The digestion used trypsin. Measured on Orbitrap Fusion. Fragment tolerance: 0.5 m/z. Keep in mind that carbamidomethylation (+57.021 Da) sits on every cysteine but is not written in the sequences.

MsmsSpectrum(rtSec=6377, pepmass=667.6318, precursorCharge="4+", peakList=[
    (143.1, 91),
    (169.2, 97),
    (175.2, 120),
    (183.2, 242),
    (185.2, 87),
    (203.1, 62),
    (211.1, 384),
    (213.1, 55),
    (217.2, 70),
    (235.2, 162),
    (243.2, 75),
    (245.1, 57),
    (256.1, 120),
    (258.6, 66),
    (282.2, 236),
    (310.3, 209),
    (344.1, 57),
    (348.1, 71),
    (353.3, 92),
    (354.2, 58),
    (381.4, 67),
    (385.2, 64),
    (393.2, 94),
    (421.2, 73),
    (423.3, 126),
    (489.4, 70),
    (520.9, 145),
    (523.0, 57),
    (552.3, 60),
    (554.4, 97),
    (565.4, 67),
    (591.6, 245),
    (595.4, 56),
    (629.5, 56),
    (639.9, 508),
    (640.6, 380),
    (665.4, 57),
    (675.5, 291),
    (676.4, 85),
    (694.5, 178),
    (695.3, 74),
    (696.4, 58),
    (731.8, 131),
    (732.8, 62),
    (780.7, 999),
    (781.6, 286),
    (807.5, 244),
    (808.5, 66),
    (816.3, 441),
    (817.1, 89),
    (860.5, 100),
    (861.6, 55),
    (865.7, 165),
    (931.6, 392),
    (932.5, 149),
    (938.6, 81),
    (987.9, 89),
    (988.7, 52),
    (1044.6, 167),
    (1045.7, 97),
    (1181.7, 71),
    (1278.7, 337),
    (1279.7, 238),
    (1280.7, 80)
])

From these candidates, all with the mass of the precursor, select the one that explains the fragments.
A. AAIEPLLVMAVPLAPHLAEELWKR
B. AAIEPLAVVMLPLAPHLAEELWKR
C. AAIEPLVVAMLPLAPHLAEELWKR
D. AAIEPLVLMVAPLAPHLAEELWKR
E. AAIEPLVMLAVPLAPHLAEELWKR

Candidate D. The b and y ion matches total 22 for A, 20 for B, 22 for C, 25 for D and 23 for E.

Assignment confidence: almost certain
Ion assignments:
ion	m/z
b2	143.1
y1	175.2
y3++	245.1
b3	256.1
b4	385.2
y3	489.4
y13+++	520.9
y8++	523.0
y9++	591.6
b6	595.4
y10++	639.9
y11++	675.5
b7	694.5
b7 isotope	695.3
y12++	731.8
y13++	780.7
b8	807.5
b8 isotope	808.5
y14++	816.3
y6	860.5
y6 isotope	861.6
y15++	865.7
y7	931.6
y7 isotope	932.5
b9	938.6
y17++	987.9
y8	1044.6
y8 isotope	1045.7
y9	1181.7
y10	1278.7
y10 isotope	1279.7